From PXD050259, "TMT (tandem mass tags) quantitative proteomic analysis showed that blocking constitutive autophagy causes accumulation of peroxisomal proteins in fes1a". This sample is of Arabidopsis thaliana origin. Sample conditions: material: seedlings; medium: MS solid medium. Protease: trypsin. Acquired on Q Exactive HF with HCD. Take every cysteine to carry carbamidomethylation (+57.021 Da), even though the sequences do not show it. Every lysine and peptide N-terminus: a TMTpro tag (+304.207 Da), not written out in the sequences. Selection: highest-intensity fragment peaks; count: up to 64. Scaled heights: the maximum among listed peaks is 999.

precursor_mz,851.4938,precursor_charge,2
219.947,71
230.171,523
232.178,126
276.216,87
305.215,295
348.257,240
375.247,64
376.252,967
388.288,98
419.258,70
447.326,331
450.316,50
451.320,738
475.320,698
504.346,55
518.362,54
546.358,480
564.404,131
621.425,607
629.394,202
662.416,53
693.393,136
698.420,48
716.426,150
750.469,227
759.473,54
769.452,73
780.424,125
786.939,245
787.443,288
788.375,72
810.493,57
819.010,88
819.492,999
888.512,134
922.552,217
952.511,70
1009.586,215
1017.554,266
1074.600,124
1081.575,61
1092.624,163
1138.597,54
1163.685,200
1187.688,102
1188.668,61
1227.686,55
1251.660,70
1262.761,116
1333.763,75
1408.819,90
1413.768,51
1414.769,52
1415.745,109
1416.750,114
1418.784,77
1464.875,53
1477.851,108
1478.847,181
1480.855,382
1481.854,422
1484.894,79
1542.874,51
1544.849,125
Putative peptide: AVAM[Oxidation]SATEGLK, probability 0.99
Formula: C61[13C]14H130N14[15N]4O23S | Calculated monoisotopic mass: 1700.9628 Da | Precursor error: +6.0 ppm | Share of listed intensity explained: 61% | Protein: ATP synthase subunit beta, chloroplastic (atpB, P19366) | Residues: 76-86 | Precursor neutral mass: 1700.973 Da
Fragment ions: y1 (451.320), y2 (564.404), y3 (621.425), y4 (750.469), y6 (922.552), y7 (1009.586), b1 (376.252), b2 (475.320), b3 (546.358), b4 (693.393), b5 (780.424), b7 (952.511), b10 (1251.660), y8-CH4SO (1092.624), b4-CH4SO (629.394), b5-CH4SO (716.426), b7-CH4SO (888.512), b8-CH4SO (1017.554), a1 (348.257), a2 (447.326), a3 (518.362), precursor-CH4SO 2+ (819.492), tag ion (305.215)